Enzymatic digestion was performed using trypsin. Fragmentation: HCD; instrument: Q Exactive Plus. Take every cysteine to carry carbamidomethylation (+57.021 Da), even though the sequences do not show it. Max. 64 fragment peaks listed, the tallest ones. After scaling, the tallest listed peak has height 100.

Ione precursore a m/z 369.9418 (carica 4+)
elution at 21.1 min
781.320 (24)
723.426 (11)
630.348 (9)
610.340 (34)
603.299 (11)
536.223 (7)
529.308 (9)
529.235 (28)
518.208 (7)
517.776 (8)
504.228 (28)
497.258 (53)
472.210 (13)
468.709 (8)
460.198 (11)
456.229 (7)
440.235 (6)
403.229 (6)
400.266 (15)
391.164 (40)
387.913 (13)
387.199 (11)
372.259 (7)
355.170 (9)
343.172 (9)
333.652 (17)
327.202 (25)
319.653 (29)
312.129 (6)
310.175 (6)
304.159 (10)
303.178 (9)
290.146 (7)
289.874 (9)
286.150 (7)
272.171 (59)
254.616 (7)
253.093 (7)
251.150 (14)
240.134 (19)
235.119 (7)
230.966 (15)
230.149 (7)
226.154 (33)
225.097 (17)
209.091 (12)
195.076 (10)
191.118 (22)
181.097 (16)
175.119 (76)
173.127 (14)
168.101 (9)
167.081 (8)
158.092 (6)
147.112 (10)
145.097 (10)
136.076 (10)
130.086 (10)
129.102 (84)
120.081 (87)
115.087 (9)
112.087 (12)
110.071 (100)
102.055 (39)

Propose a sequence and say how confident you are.
AFSHSSHLIGHQR
Reliability: secure
Not ruled out: none found

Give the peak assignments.
110.071: immonium H
120.081: immonium F
175.119: y_1
497.258: y_4
610.340: y_5
191.118: a_2
112.087: immonium R-NH3
723.426: y_6
303.178: y_2
517.776: y_9^2+
286.150: y_2-NH3
158.092: y_1-NH3
312.129: SHS internal
440.235: y_3

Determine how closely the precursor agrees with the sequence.
The m/z calculates to 369.9418, so the error is -0.1 ppm.

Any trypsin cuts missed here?
No, none.

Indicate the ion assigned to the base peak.
The signal at m/z 110.071 is annotated immonium H: the immonium ion of histidine.